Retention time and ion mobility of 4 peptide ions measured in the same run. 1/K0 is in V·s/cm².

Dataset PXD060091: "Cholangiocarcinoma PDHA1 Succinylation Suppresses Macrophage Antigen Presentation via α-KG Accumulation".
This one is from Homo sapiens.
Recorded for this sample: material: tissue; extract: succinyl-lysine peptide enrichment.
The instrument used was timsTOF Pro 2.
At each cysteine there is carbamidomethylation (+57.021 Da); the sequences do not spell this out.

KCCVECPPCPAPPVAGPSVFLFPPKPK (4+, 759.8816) RT 46.4 min; 1/K0 = 1.057
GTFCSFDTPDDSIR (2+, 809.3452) RT 34.2 min; 1/K0 = 1.033
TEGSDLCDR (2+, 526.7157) RT 8.0 min; 1/K0 = 0.852
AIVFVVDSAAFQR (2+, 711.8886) RT 50.0 min; 1/K0 = 1.003